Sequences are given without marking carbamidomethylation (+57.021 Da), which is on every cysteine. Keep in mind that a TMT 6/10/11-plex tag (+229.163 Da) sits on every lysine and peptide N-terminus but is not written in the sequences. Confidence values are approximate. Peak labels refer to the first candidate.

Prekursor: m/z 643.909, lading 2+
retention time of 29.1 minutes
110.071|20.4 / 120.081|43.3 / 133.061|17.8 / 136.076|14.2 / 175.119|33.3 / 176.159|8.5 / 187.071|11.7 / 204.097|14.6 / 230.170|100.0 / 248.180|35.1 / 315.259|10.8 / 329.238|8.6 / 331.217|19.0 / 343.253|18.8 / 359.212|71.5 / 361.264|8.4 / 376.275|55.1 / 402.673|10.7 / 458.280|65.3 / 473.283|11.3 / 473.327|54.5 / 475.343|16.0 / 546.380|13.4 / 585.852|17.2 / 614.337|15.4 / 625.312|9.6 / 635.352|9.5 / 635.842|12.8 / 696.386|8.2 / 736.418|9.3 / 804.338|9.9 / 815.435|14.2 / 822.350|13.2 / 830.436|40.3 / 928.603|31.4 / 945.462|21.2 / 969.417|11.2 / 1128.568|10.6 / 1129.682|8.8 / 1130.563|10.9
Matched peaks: 376.275 = y_1 | 475.343 = y_2 | 546.380 = y_3 | 928.603 = y_7 | 359.212 = b_1 | 331.217 = a_1 | 230.170 = whole tag
Assignment: EPSVVAVK (95%)
Mods: only the fixed ones | Elemental formula: C53[13C]8H105N11[15N]2O16 | Theoretical neutral mass: 1285.8011 Da | Protein: Cell shape-determining protein MreB (mreB, A0A6P1ZK34) | Protein's organism: Oceanidesulfovibrio marinus | Order not fixed by the main ion series: P2-V5

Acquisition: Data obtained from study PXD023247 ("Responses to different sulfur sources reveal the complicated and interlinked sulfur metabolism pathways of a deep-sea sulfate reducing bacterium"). Sampled organism(s): Oceanidesulfovibrio marinus. Sample details: run type: fraction series; strain: CS1; material: cells. The proteins had been digested by trypsin. Fragmentation by HCD; spectra measured on Q Exactive Plus.